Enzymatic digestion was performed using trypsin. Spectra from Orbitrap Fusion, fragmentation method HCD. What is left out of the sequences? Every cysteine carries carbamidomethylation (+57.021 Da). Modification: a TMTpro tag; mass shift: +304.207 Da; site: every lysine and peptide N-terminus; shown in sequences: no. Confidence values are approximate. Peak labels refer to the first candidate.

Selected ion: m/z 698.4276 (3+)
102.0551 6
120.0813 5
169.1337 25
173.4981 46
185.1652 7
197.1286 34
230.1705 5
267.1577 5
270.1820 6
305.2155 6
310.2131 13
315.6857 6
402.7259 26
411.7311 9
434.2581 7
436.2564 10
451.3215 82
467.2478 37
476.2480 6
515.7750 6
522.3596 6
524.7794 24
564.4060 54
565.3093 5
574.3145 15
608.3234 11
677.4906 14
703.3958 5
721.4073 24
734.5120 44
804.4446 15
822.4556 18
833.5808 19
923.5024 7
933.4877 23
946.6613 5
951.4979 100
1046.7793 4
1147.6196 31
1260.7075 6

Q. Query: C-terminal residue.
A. K (lysine).

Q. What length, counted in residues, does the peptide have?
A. 14 amino acid residues.

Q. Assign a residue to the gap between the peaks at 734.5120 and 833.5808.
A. The difference is 99.0688, which corresponds to valine (V), residue mass 99.0684.

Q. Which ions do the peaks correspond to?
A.
- y1, 451.3215
- y2, 564.4060
- y3, 677.4906
- y4, 734.5120
- y5, 833.5808
- y6, 946.6613
- b1, 434.2581
- b3, 608.3234
- b4, 721.4073
- b5, 822.4556
- b6, 951.4979
- b8, 1147.6196
- b9, 1260.7075
- b4-H2O, 703.3958
- b5-H2O, 804.4446
- b6-H2O, 933.4877
- a6, 923.5024
- int(PV-CO), 169.1337
- int(PV), 197.1286
- int(IVG), 270.1820
- int(PVI), 310.2131
- immonium E, 102.0551
- whole tag, 305.2155

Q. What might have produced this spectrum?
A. ESSLTEPVIVGLLK (confident)

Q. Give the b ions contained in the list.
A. b1, b3, b4, b5, b6, b8 and b9.

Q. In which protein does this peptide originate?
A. Serine/threonine-protein phosphatase 2A 56 kDa regulatory subunit (Ppp2r5d, Q7TNL5), residues 347 to 360.